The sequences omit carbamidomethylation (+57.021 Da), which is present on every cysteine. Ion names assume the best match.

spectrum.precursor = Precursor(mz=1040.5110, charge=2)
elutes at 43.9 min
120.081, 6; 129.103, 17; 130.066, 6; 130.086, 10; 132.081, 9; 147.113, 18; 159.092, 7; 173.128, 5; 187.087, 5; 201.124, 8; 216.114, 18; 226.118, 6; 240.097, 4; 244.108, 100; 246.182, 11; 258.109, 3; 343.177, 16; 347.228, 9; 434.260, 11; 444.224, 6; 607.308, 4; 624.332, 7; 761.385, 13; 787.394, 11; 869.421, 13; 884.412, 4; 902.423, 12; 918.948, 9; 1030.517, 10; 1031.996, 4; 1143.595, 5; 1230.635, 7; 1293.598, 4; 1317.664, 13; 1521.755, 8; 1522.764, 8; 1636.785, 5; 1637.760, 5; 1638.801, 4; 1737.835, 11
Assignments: 147.113 y1 +K; 246.182 y2 +V; 347.228 y3 +T; 434.260 y4 +S; 624.332 y5 +W[+3.9949]; 787.394 y6 +Y; 902.423 y7 +D; 1030.517 y8 +K; 1143.595 y9 +L; 1230.635 y10 +S; 1317.664 y11 +S; 1521.755 y13 +GF; 761.385 y13²⁺; 1636.785 y14 +D; 1737.835 y15 +T; 869.421 y15²⁺; 918.948 y16²⁺ +V; 244.108 b2 +GW; 343.177 b3 +V; 444.224 b4 +T; 1293.598 b12; 129.103 y1-H2O; 130.086 y1-NH3; 607.308 y5-NH3; 884.412 y7-H2O; 216.114 a2; 1031.996 parent-NH3²⁺; 173.128 internal VT-CO; 201.124 internal VT; 120.081 immonium F; 159.092 immonium W; 1522.764 y13 isotope
Peptide: GWVTDGFSSLKDYW[+3.9949]STVK
Conf.: very likely
Error: +6.0 ppm | Explained intensity: 90% | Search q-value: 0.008 | Observed mass: 2079.007 Da | Order not fixed by the main ion series: G1-W2, G6-F7

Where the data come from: Species of origin: Homo sapiens. Sample details: material: HDL from plasma; clinical group: healthy control (potential kidney donor). Digestion: trypsin. Which instrument? Q Exactive.